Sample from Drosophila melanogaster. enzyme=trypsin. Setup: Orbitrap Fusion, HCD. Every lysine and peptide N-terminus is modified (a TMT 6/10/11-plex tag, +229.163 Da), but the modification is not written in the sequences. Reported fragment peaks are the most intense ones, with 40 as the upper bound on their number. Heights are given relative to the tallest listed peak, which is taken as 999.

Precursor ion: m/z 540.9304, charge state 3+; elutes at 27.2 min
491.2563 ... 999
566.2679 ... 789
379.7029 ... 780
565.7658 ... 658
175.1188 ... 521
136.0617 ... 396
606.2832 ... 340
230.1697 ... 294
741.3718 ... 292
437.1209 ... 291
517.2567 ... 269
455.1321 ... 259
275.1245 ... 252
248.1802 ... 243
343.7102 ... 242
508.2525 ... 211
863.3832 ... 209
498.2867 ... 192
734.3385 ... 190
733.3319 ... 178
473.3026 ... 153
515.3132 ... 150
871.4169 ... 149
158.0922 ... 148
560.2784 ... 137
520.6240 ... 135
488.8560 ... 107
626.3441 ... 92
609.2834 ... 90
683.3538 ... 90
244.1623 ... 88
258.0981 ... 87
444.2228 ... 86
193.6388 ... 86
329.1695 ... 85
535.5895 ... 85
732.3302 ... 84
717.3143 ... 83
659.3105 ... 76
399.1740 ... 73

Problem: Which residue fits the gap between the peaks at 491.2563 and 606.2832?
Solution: Here the gap is 115.0269, a match for aspartate (D) with its residue mass of 115.0269.

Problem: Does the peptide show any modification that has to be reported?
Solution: None to report.

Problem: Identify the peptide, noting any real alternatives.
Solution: REQDEQDSQTR [secure, 99%]

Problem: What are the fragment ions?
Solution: 158.09 [y1-NH3]; 175.12 [y1]; 193.64 [b1(2+)]; 230.17 [whole tag]; 379.70 [b4(2+)]; 444.22 [b5(2+)]; 491.26 [y4]; 498.29 [b2-NH3]; 508.25 [b6(2+)]; 515.31 [b2]; 565.77 [b7(2+)]; 566.27 [b7(2+) iso1]; 606.28 [y5]; 609.28 [b8(2+)]; 626.34 [b3-NH3]; 717.31 [y6-NH3]; 734.34 [y6]; 741.37 [b4-NH3]; 863.38 [y7]

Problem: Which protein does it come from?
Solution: Uncharacterized protein, isoform T (CG3950, M9PDW8), residues 424 to 434; the same sequence is also encoded elsewhere (other genes: 2).

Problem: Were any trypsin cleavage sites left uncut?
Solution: 1 in total, after R1.

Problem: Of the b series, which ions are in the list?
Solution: b1, b2, b4, b5, b6, b7 and b8.

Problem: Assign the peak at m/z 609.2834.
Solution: It is b8(2+) at m/z 609.2834: the first 8 residues (REQDEQDS), charge 2+.